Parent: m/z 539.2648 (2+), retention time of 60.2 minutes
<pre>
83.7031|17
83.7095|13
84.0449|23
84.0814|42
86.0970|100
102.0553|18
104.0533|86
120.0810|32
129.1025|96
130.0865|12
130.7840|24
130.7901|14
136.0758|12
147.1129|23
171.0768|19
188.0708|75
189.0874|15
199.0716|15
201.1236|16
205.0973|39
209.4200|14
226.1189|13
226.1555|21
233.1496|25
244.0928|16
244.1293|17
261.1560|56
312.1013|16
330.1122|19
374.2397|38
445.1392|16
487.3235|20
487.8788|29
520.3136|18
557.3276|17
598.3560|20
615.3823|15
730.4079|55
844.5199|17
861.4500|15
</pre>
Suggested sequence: ESMDQLLNK
Posterior probability: 0.99
Lower-ranked matches: none close
Cleavages seen: 7 of 8 | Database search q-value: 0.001 | Source protein: Ataxin-2 (ATXN2, Q99700) | Precursor neutral mass: 1076.515 Da
Annotated peaks: 147.1129 is y1; 261.1560 is y2; 374.2397 is y3; 487.3235 is y4; 615.3823 is y5; 730.4079 is y6; 861.4500 is y7; 129.1025 is y1-H2O; 130.0865 is y1-NH3; 244.1293 is y2-NH3; 598.3560 is y5-NH3; 199.0716 is b2-H2O; 330.1122 is b3-H2O; 445.1392 is b4-H2O; 102.0553 is a1; 189.0874 is a2; 244.0928 is int. DQ; 84.0449 is imm(E-H2O); 84.0814 is imm(K-NH3); 86.0970 is imm(L/I); 104.0533 is imm(M)

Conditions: Species of origin: Homo sapiens. Experimental condition: material: leukemic blasts; clinical group: acute myeloid leukemia; extract: MHC class I peptides. Prep note: protease digestion skipped. Measurements were performed with Q Exactive HF as the instrument.